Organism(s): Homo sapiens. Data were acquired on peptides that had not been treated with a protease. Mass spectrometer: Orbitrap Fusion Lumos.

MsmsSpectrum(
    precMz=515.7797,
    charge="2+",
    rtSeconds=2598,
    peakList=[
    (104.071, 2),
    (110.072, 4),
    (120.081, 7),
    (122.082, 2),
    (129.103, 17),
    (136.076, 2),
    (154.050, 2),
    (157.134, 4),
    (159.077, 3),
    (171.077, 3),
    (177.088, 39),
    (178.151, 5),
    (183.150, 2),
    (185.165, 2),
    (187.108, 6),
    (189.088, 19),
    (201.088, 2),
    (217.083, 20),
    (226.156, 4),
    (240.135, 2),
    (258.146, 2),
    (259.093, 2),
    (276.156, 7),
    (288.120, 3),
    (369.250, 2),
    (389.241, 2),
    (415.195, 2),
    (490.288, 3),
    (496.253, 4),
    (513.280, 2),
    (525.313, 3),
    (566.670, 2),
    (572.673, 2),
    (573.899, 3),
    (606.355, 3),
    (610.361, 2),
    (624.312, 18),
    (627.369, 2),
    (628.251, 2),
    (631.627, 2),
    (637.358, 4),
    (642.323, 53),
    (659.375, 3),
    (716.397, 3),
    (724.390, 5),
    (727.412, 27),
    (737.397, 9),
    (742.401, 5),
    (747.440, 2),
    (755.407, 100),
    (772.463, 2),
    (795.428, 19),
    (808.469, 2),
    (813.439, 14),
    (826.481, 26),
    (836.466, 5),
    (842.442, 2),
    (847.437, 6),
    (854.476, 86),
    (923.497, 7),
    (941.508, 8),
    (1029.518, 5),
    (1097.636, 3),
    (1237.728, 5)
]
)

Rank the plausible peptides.
EERVQIVSA
Confidence in the match: 0.99
Not ruled out: nothing close

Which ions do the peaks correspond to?
y2+ +SA: 177.088
y3+ +V: 276.156
y4+ +I: 389.241
y7+ +RVQ: 772.463
b2+ +EE: 259.093
b3+ +R: 415.195
b5+ +VQ: 642.323
b6+ +I: 755.407
b7+ +V: 854.476
b8+ +S: 941.508
y2-H2O+: 159.077
y3-H2O+: 258.146
b4-H2O+: 496.253
b5-H2O+: 624.312
b6-H2O+: 737.397
b7-H2O+: 836.466
b8-H2O+: 923.497
a6+: 727.412
a7+: 826.481
int(VS): 187.108
int(ERVQ): 513.280